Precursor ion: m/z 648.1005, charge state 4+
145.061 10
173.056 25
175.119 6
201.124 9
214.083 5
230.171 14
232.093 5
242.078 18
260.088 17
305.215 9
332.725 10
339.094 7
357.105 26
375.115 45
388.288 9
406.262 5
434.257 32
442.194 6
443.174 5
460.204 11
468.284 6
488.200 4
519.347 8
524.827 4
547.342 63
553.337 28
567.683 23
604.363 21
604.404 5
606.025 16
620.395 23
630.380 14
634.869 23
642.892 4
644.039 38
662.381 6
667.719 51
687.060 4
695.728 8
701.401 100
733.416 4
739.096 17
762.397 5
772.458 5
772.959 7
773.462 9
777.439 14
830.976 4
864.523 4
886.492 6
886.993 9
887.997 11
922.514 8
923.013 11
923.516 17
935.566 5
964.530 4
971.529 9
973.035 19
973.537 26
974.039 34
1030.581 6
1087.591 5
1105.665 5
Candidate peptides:
1) DGSDITANDK[TMTpro]YGLAAEGK[TMTpro]R	0.99
Mods: a TMTpro tag on K10 and a TMTpro tag on K18; Chemical formula: C98[13C]14H183N27[15N]4O38; Precursor mass error: +1.4 ppm; Intensity explained: 55%; Bond coverage: 15 of 18; From protein: Myosin-binding protein C, cardiac-type (Mybpc3, O70468); Residues: 45-63; Protein's organism: Mus musculus; Neutral mass: 2588.373 Da
Fragment matches: a2 = 145.061, b2 = 173.056, y1 = 175.119, a3 = 232.093, b3-H2O = 242.078, b3 = 260.088, intact tag = 305.215, y3^2 = 332.725, b4-H2O = 357.105, b4 = 375.115, a5 = 460.204, y6^2 = 468.284, b5 = 488.200, y7^2 = 524.827, y8^2 = 553.337, y10^3 = 567.683, y11^3 = 606.025, y9^2 = 634.869, y12^3 = 644.039, int NDK[TMTpro] = 662.381, y13^3 = 667.719, y14^3 = 701.401, int ANDK[TMTpro] = 733.416, y15^3 = 739.096, y16^3 = 777.439, y5 = 864.523, y6 = 935.566, y8 = 1105.665

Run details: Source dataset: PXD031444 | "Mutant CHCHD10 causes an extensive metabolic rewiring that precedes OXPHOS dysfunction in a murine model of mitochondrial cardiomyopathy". The specimen is from Mus musculus. The proteins had been digested by trypsin. Spectra from Orbitrap Fusion Lumos, fragmentation method HCD.